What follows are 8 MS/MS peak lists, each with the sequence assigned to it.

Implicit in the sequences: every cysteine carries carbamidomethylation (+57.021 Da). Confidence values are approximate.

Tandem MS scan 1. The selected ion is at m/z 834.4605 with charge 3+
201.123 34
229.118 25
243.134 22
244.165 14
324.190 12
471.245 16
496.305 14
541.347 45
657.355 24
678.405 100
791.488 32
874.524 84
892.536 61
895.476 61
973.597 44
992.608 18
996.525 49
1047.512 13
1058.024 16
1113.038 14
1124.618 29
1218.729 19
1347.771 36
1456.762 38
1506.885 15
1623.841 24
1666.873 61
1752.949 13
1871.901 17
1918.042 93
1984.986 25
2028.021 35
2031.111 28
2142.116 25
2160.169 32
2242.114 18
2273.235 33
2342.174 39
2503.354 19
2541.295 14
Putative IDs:
1. EVIELPVKHPELFEALGIDQPK (confidence 90%)
Modifications: none | Calculated mass: 2500.3577 Da | Share of listed intensity explained: 27% | Backbone bonds with an ion: 7 of 21 | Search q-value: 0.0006
Labelled peaks:
  201.123 a2
  229.118 b2
  244.165 y2
  324.190 b3-H2O
  471.245 b4
  657.355 y6
  1456.762 y13
  1918.042 y17
  2031.111 y18
  2160.169 y19
  2273.235 y20

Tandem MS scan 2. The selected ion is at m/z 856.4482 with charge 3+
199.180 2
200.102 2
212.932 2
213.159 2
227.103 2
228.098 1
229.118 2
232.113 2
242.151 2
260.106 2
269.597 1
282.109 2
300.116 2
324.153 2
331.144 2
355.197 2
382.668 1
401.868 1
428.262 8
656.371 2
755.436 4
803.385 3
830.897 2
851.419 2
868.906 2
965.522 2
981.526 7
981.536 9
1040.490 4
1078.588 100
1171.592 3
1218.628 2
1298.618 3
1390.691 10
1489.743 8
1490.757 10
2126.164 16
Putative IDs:
1. LLMFFSQASHDLVPPEVVEPGVR (confidence 90%)
Modifications: none | Calculated mass: 2566.3254 Da | Share of listed intensity explained: 72% | Backbone bonds with an ion: 6 of 22 | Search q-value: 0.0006
Labelled peaks:
  199.180 a2
  200.102 QA internal
  213.159 LV internal
  227.103 PE internal
  229.118 DL internal
  324.153 PPE internal
  428.262 y4
  656.371 y6
  755.436 y7
  981.536 y9
  1078.588 y10
  1218.628 y22-H2O²⁺
  1390.691 b12
  1489.743 b13
  1490.757 b13 iso1

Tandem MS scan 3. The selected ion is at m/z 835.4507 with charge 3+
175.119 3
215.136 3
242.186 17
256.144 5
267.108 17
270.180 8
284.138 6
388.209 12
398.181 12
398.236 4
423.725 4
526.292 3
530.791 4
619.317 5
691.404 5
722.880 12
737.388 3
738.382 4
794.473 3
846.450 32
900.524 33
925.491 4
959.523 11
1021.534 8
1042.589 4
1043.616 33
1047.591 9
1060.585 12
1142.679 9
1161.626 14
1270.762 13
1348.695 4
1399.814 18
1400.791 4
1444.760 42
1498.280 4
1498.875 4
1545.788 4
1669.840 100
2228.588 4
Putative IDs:
1. HEPVGVVGAITPWNFPLLMEGLK (confidence 90%)
Modifications: none | Calculated mass: 2503.3297 Da | Share of listed intensity explained: 53% | Backbone bonds with an ion: 9 of 22 | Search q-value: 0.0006
Labelled peaks:
  215.136 IT internal
  242.186 y2-H2O
  256.144 PW-CO internal
  267.108 b2
  284.138 PW internal
  388.209 b8²⁺
  398.181 PWN internal
  423.725 b9²⁺
  530.791 b11²⁺
  619.317 b6
  722.880 y12²⁺
  846.450 b9
  900.524 y8
  959.523 b10
  1021.534 b19-NH3²⁺
  1047.591 y9
  1060.585 b11
  1161.626 y10
  1444.760 y12
  1545.788 y13

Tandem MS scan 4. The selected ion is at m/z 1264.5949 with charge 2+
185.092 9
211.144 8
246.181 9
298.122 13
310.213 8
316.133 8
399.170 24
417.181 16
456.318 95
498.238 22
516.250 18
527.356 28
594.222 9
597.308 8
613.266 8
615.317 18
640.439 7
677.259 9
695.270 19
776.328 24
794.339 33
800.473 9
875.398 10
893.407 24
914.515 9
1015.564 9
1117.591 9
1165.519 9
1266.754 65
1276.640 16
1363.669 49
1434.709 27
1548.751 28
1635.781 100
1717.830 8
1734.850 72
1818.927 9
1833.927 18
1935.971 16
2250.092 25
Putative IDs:
1. YDPSMTVVSNASCTTNCLAPLVK (confidence 99%)
Modifications: only the fixed ones | Calculated mass: 2527.1757 Da | Share of listed intensity explained: 82% | Backbone bonds with an ion: 16 of 22 | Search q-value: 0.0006
Labelled peaks:
  185.092 PS internal
  211.144 PL internal
  246.181 y2
  298.122 PSM-H2O internal
  310.213 PLV internal
  316.133 PSM internal
  417.181 PSMT internal
  456.318 y4
  516.250 PSMTV internal
  527.356 y5
  594.222 b5
  615.317 PSMTVV internal
  640.439 y6
  677.259 b6-H2O
  695.270 b6
  776.328 b7-H2O
  794.339 b7
  800.473 y7
  875.398 b8-H2O
  893.407 b8
  914.515 y8
  1015.564 y9
  1165.519 b11
  1276.640 y11
  1363.669 y12
  1434.709 y13
  1548.751 y14
  1635.781 y15
  1717.830 y16-NH3
  1734.850 y16
  1833.927 y17
  2250.092 y21

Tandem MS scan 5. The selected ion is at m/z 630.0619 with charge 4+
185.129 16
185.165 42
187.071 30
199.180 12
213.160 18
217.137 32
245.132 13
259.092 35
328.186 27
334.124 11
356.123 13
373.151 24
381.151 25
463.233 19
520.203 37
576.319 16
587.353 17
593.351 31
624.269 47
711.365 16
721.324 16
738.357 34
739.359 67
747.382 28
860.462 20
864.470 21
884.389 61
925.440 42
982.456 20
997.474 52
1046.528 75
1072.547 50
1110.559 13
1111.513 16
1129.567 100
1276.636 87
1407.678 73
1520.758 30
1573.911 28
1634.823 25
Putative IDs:
1. NLHGDSPYLIMFGPDICGPGTKK (confidence 99%)
Modifications: only the fixed ones | Calculated mass: 2516.2192 Da | Share of listed intensity explained: 48% | Backbone bonds with an ion: 11 of 22 | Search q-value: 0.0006
Labelled peaks:
  217.137 IM-CO internal
  245.132 IM internal
  587.353 y6
  624.269 b6
  721.324 b7
  747.382 y7
  860.462 y8
  884.389 b8
  997.474 b9
  1072.547 y10
  1110.559 b10
  1129.567 y11
  1276.636 y12
  1407.678 y13
  1520.758 y14

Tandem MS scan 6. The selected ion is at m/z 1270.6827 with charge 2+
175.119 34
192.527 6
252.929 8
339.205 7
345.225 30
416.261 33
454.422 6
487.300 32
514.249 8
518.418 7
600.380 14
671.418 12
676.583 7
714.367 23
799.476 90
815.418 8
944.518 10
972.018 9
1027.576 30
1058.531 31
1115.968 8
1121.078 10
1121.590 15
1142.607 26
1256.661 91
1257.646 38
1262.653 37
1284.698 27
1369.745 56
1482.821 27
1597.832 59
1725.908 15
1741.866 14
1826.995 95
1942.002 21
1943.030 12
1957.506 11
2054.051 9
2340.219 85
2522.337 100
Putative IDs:
1. LSVGLEDTKDLINDLDQALAAAVR (confidence 99%)
Modifications: none | Calculated mass: 2539.3493 Da | Share of listed intensity explained: 75% | Backbone bonds with an ion: 18 of 23 | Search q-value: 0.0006
Labelled peaks:
  175.119 y1
  339.205 b4-H2O
  345.225 y3
  416.261 y4
  487.300 y5
  600.380 y6
  671.418 y7
  714.367 b7
  799.476 y8
  815.418 b8
  1027.576 y10
  1058.531 b10
  1121.078 y21²⁺
  1142.607 y11
  1256.661 y12
  1284.698 b12
  1369.745 y13
  1482.821 y14
  1597.832 y15
  1741.866 b16
  1826.995 y17
  1942.002 y18
  2054.051 b19
  2340.219 y22

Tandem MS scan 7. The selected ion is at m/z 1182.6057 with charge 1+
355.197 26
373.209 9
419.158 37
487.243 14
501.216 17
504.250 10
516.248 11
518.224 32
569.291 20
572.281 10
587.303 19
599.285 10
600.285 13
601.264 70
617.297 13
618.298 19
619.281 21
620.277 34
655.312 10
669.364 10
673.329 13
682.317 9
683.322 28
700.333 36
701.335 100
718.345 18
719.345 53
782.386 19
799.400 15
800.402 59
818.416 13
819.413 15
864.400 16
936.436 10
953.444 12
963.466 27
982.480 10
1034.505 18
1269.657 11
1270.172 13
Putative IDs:
1. TVTAMDVVYAL (confidence 99%)
Modifications: none | Calculated mass: 1181.6002 Da | Share of listed intensity explained: 24% | Backbone bonds with an ion: 4 of 10 | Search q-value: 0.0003
Labelled peaks:
  373.209 b4
  419.158 TAMD internal
  504.250 b5
  601.264 b6-H2O
  619.281 b6
  700.333 b7-H2O
  718.345 b7
  799.400 b8-H2O

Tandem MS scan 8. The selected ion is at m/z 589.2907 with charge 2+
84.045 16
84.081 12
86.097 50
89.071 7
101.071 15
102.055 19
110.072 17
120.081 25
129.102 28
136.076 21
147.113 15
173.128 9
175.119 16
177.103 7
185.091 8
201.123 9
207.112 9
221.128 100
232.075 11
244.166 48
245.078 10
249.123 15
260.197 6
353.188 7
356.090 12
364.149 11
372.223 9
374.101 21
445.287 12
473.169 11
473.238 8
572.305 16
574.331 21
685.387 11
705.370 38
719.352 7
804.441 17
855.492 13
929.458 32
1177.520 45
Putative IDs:
1. TFDEIVNDPK (confidence 99%)
Modifications: none | Calculated mass: 1176.5663 Da | Share of listed intensity explained: 55% | Backbone bonds with an ion: 7 of 9 | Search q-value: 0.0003
Labelled peaks:
  84.045 imm E-H2O
  84.081 imm K-NH3
  86.097 imm L/I
  102.055 imm E
  120.081 imm F
  129.102 y1-H2O
  147.113 y1
  221.128 a2
  244.166 y2
  245.078 DE internal
  249.123 b2
  364.149 b3
  473.238 y4
  572.305 y5
  685.387 y6
  929.458 y8

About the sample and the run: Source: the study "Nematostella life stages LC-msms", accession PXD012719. The sample was obtained from Nematostella vectensis. Enzyme: trypsin. Mass spectrometer used: Q Exactive. The peak lists were processed by MaxQuant, which moves fragments of known charge to their 1+ m/z.